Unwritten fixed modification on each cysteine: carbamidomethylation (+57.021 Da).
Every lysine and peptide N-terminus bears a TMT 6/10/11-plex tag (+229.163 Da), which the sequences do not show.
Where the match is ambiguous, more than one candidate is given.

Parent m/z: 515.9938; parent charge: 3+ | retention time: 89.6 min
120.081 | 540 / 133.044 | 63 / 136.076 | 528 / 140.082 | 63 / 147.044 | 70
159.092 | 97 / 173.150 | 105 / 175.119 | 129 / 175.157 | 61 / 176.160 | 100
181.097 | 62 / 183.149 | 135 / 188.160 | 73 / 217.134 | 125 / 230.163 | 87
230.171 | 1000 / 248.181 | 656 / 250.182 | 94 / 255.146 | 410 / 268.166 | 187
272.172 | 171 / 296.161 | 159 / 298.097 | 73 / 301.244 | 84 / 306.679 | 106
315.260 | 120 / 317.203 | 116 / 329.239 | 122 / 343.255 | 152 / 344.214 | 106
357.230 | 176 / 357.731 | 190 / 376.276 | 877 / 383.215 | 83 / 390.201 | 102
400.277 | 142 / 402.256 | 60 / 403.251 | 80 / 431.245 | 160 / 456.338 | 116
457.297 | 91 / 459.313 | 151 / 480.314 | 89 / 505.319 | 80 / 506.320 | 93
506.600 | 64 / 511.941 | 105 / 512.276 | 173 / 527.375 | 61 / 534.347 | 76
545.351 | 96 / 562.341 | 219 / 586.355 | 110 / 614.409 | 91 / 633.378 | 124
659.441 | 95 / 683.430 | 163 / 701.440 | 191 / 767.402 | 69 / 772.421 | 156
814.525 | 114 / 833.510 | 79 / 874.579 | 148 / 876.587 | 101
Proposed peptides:
* LIASSLVAGEK - 0.99
Calculated mass: 1544.9543 Da | Matched intensity: 31% | Backbone bonds with an ion: 10 of 10 | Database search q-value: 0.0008 | Protein: GTPase-activating protein and VPS9 domain-containing protein 1 (Gapvd1, Q6PAR5) | Organism: Mus musculus
Peaks accounted for:
120.081 | 540 = unassigned / 133.044 | 63 = unassigned / 136.076 | 528 = unassigned / 140.082 | 63 = unassigned / 147.044 | 70 = unassigned
159.092 | 97 = unassigned / 173.150 | 105 = unassigned / 175.119 | 129 = unassigned / 175.157 | 61 = unassigned / 176.160 | 100 = unassigned
181.097 | 62 = unassigned / 183.149 | 135 = unassigned / 188.160 | 73 = unassigned / 217.134 | 125 = unassigned / 230.163 | 87 = unassigned
230.171 | 1000 = whole tag / 248.181 | 656 = unassigned / 250.182 | 94 = unassigned / 255.146 | 410 = unassigned / 268.166 | 187 = unassigned
272.172 | 171 = unassigned / 296.161 | 159 = unassigned / 298.097 | 73 = unassigned / 301.244 | 84 = unassigned / 306.679 | 106 = unassigned
315.260 | 120 = a1 / 317.203 | 116 = unassigned / 329.239 | 122 = unassigned / 343.255 | 152 = b1 / 344.214 | 106 = unassigned
357.230 | 176 = unassigned / 357.731 | 190 = unassigned / 376.276 | 877 = y1 / 383.215 | 83 = unassigned / 390.201 | 102 = unassigned
400.277 | 142 = unassigned / 402.256 | 60 = unassigned / 403.251 | 80 = unassigned / 431.245 | 160 = unassigned / 456.338 | 116 = b2
457.297 | 91 = unassigned / 459.313 | 151 = unassigned / 480.314 | 89 = unassigned / 505.319 | 80 = y2 / 506.320 | 93 = unassigned
506.600 | 64 = unassigned / 511.941 | 105 = unassigned / 512.276 | 173 = unassigned / 527.375 | 61 = b3 / 534.347 | 76 = unassigned
545.351 | 96 = unassigned / 562.341 | 219 = y3 / 586.355 | 110 = unassigned / 614.409 | 91 = b4 / 633.378 | 124 = y4
659.441 | 95 = unassigned / 683.430 | 163 = b5-H2O / 701.440 | 191 = b5 / 767.402 | 69 = unassigned / 772.421 | 156 = unassigned
814.525 | 114 = b6 / 833.510 | 79 = unassigned / 874.579 | 148 = unassigned / 876.587 | 101 = unassigned

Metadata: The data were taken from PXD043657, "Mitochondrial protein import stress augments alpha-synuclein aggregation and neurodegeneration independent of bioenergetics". Source organism: Mus musculus. Sample details: material: spinal cord, Triton X-100 insoluble fraction; extract: 0.5% Triton X-100 insoluble fraction. Peptides were produced with trypsin as the protease. The spectra were recorded on Orbitrap Fusion Lumos.